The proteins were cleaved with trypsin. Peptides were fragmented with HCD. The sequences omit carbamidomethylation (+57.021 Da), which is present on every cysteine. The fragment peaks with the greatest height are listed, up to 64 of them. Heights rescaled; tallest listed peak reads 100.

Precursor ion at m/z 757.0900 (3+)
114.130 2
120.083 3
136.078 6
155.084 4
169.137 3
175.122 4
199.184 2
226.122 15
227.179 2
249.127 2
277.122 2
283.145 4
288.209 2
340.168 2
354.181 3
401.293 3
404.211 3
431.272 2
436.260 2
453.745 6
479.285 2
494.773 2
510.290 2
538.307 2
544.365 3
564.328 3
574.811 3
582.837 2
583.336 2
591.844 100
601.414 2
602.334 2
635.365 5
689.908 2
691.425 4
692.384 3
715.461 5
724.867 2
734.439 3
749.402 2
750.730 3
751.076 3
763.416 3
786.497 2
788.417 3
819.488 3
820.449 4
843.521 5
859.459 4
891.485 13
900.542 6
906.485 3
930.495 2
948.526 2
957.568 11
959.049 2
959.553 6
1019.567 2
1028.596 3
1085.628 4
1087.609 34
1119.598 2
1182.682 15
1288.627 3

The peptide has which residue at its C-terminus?
Arginine, symbol R.

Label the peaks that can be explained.
175.122 -> y1 +R, 288.209 -> y2 +L, 401.293 -> y3 +L, 601.414 -> y5 +SL, 715.461 -> y6 +N, 786.497 -> y7 +A, 843.521 -> y8 +G, 900.542 -> y9 +G, 957.568 -> y10 +G, 479.285 -> y10^2+, 1028.596 -> y11 +A, 1085.628 -> y12 +G, 1182.682 -> y13 +P, 591.844 -> y13^2+, 689.908 -> y15^2+ +PV, 226.122 -> b3 +GAP, 354.181 -> b4 +Q, 564.328 -> b6 +PI, 635.365 -> b7 +A, 692.384 -> b8 +G, 749.402 -> b9 +G, 820.449 -> b10 +A, 891.485 -> b11 +A, 1087.609 -> b13 +PV, 582.837 -> y13-18^2+, 155.084 -> internal PG, 199.184 -> internal LL-28, 227.179 -> internal LL, 283.145 -> internal PGAG, 340.168 -> internal PGAGG, 436.260 -> internal PQPI, 583.336 -> y13-18^2+ isotope

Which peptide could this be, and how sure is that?
GAPQPIAGGAAPVPGAGGGANSLLLR (99%)

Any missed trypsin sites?
There are none.

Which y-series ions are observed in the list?
y1, y2, y3, y5, y6, y7, y8, y9, y10, y11, y12, y13 and y15.

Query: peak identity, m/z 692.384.
m/z 692.384 is b8: the first 8 residues (GAPQPIAG), charge 1+.